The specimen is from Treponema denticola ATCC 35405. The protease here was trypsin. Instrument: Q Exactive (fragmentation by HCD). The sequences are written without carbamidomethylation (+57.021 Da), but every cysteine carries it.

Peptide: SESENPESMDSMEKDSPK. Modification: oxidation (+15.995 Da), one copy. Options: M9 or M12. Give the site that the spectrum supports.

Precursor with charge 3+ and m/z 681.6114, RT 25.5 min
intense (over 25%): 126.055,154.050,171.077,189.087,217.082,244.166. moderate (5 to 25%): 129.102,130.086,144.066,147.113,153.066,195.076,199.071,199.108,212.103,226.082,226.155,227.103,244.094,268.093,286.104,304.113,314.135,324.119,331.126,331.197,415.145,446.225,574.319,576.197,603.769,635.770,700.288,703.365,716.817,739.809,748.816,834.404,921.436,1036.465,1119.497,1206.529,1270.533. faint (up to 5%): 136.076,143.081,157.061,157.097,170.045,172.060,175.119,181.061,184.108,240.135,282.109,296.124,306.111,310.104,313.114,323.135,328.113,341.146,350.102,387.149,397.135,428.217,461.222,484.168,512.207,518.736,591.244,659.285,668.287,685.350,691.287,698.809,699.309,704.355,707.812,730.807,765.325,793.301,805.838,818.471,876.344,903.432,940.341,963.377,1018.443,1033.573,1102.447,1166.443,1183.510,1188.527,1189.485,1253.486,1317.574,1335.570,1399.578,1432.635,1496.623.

y7+ at 834.404, y8+ at 921.436 and y9+ at 1036.465 can be explained by M9 but not by M12. SESENPESM[Oxidation]DSMEKDSPK, modified at M9.

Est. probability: 99%
Peak labels: 129.10 y1-H2O+ | 130.09 y1-NH3+ | 147.11 y1+ | 157.10 y3-H2O++ | 184.11 internal-NP-CO | 189.09 a2+ | 199.07 b2-H2O+ | 199.11 internal-PE-CO | 212.10 internal-NP | 217.08 b2+ | 226.08 internal-EN-H2O | 226.16 y2-H2O+ | 227.10 internal-PE | 244.09 internal-EN | 244.17 y2+ | 286.10 b3-H2O+ | 296.12 internal-PES-H2O | 304.11 b3+ | 313.11 internal-SEN-H2O | 314.14 internal-PES | 323.14 internal-ENP-H2O | 331.13 internal-SEN | 331.20 y3+ | 341.15 internal-ENP | 350.10 internal-SM[Oxidation]D | 415.15 b4-H2O+ | 428.22 y4-H2O+ | 446.23 y4+ | 461.22 y8++ | 518.74 y9++ | 574.32 y5+ | 576.20 internal-PESM[Oxidation]D | 603.77 y11-CH4SO++ | 635.77 y11++ | 668.29 y12-CH4SO++ | 685.35 y6-H2O+ | 691.29 y12-H2O++ | 700.29 y12++ | 703.37 y6+ | 716.82 y13-CH4SO++ | 739.81 y13-H2O++ | 748.82 y13++ | 805.84 y14++ | 834.40 y7+ | 903.43 y8-H2O+ | 921.44 y8+ | 940.34 b17-NH3++ | 1018.44 y9-H2O+ | 1036.47 y9+ | 1119.50 y10-CH4SO+ | 1183.51 y10+ | 1206.53 y11-CH4SO+ | 1270.53 y11+ | 1335.57 y12-CH4SO+ | 1399.58 y12+ | 1432.64 y13-CH4SO+ | 1496.62 y13+